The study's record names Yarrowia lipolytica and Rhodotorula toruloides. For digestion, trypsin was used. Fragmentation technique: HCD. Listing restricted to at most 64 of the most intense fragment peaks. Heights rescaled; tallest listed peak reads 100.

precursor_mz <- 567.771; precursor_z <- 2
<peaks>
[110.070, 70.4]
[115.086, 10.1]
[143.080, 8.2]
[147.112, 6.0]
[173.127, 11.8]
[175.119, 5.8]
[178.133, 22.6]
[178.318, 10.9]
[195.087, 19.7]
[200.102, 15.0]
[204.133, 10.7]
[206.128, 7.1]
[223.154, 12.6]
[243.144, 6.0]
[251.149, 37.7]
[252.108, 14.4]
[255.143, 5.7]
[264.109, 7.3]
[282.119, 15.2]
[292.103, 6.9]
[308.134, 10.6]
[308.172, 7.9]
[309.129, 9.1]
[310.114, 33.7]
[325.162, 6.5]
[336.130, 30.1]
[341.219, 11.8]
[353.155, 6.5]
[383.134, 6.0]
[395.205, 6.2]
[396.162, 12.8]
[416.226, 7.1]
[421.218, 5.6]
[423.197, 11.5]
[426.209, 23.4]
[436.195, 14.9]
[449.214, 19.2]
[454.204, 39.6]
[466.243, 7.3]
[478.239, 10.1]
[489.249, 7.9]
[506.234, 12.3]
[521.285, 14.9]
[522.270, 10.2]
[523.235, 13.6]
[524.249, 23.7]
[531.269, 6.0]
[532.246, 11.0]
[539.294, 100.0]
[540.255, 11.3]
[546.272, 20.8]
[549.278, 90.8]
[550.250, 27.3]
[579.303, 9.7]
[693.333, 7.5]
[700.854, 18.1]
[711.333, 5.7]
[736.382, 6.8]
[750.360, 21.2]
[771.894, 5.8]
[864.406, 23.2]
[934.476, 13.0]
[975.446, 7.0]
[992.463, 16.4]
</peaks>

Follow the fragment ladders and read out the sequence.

Precursor at m/z 567.771 and 2+, hence neutral mass 1133.527 Da.

y ions, from the C-terminus, starting at water plus a proton (19.018):
y1 147.112: +128.094 = K
y2 204.133: +57.021 = G
y? 489.249: +285.116 = a stretch that the mass alone does not identify
y? 546.272: +57.023 = G
y? 693.333: +147.061 = F
y? 750.360: +57.027 = G
y? 864.406: +114.046 = N
y? 992.463: +128.057 = possibly Q, or A + G (order not shown)
Between the last y ion and the whole peptide (MH+): 142.07 = possibly A + A

Series: b; read from: N-terminus; start: a proton (1.007):
b2 143.080: +142.073 = possibly A + A
b3 200.102: +57.022 = G

From b 200.102, y 864.406 and the neutral mass: 71.03 = A

Reading, N- to C-terminus: <gap 142.073>GANGFG<gap 285.116>GK (unresolved stretches are given as masses).

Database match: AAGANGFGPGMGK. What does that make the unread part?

Gap 142.073 -> AA (142.074)
Gap 285.116 -> PGM (285.115)
The peptide's calculated mass is 1133.529 Da.

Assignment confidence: high, 99%
Fragment assignments: 864.41 [y9], 750.36 [y8], 546.27 [y6], 992.46 [y11], 200.10 [b3], 532.25 [y12^2], 204.13 [y2], 115.09 [a2], 143.08 [b2], 489.25 [y5], 693.33 [y7], 975.45 [y11-17], 147.11 [y1]